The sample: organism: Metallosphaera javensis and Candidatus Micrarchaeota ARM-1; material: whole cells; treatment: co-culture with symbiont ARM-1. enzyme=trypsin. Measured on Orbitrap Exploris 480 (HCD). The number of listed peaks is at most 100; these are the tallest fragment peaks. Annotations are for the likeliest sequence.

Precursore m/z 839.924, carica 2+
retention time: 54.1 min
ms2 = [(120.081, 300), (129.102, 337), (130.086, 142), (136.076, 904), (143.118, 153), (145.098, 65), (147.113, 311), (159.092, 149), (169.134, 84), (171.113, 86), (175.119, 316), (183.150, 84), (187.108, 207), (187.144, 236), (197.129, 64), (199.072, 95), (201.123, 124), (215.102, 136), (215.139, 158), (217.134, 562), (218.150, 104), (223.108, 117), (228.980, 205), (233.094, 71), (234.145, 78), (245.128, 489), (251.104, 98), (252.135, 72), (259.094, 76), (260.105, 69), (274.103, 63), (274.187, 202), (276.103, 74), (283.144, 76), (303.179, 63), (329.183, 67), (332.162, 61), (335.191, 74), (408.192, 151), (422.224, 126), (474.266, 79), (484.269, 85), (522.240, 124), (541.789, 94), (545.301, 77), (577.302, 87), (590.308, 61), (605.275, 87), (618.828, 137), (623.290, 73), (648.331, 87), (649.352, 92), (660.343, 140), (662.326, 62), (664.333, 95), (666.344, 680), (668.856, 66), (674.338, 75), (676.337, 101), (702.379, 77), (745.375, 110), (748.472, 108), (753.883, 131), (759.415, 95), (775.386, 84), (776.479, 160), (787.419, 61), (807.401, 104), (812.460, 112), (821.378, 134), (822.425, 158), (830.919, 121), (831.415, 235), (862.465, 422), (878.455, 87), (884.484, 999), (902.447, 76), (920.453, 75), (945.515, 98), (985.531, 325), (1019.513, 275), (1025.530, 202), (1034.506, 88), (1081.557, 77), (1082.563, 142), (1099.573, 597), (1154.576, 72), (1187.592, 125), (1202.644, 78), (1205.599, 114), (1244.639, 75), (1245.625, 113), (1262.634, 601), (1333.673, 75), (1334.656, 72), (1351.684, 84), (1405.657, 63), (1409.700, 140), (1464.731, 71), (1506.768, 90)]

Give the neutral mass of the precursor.
Mass (neutral) 1677.833 Da, computed as (m/z − 1.00728) × 2.

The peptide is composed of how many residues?
The peptide has 14 residues.

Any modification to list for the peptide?
No, nothing to report.

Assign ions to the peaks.
* 175.12 = y1
* 303.18 = y2
* 545.30 = y4
* 674.34 = y5
* 787.42 = y6
* 884.48 = y7
* 985.53 = y8
* 1099.57 = y9
* 1262.63 = y10
* 1409.70 = y11
* 1506.77 = y12
* 753.88 = y12 2+
* 484.27 = y8-H2O 2+
* 1081.56 = y9-H2O
* 1082.56 = y9-NH3
* 1244.64 = y10-H2O
* 1245.63 = y10-NH3
* 745.38 = y12-NH3 2+
* 252.14 = b3-H2O
* 145.10 = a2
* 830.92 = prec-H2O 2+
* 831.42 = prec-NH3 2+
* 408.19 = internal-PFY
* 120.08 = immonium F
* 136.08 = immonium Y

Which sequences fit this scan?
ATPFYNTPIEEIQR (secure)

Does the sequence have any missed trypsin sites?
Zero.